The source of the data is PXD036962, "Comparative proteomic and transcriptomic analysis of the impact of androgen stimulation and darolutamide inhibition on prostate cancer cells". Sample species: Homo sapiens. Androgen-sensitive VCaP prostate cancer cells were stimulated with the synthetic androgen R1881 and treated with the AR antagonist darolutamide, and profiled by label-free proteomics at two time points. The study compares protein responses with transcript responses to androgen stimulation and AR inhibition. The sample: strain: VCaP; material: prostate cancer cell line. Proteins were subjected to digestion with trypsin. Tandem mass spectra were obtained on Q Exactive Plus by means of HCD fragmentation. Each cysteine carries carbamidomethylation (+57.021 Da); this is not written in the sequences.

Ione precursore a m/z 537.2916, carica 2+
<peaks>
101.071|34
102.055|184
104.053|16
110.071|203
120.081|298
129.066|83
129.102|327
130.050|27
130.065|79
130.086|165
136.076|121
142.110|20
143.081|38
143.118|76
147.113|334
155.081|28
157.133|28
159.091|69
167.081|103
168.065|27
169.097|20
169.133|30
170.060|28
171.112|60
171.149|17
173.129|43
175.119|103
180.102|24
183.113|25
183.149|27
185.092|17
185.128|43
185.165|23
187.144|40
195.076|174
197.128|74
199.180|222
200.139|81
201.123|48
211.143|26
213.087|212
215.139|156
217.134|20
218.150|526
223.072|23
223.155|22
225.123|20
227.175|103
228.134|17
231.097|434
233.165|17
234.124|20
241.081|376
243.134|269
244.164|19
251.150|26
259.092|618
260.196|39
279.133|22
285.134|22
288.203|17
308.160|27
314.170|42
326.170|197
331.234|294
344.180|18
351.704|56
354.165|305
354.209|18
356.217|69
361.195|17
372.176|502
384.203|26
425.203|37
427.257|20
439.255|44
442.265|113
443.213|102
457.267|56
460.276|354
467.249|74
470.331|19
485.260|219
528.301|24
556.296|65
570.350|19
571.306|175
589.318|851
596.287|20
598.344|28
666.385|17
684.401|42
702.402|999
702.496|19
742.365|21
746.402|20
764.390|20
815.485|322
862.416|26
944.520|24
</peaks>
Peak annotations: 702.40 (y6), 589.32 (y5), 259.09 (b2), 218.15 (y2), 372.18 (b3), 231.10 (a2), 241.08 (b2-18), 460.28 (y4), 147.11 (y1), 129.10 (y1-18), 815.49 (y7), 354.17 (b3-18), 331.23 (y3), 243.13 (internal EI), 199.18 (internal IL-28), 485.26 (b4), 102.06 (a1), 571.31 (y5-18), 130.09 (y1-17), 215.14 (internal EI-28), 442.27 (y4-18), 227.18 (internal IL), 443.21 (internal EEIA), 200.14 (y2-18), 467.25 (b4-18), 356.22 (internal EIL), 457.27 (a4), 351.70 (y6^2), 201.12 (y2-17), 185.13 (internal IA), 314.17 (internal EIA), 157.13 (internal IA-28), 944.52 (y8), 596.29 (b5-18), 225.12 (internal EI-18), 344.18 (a3)
Interpretation: EEILEEIAK (0.99)
Precursor mass error: +3.2 ppm | Explained intensity: 73% | Cleavages seen: 8 of 8 | Species: Homo sapiens | Observed mass: 1072.569 Da | Order not shown by the fragments: none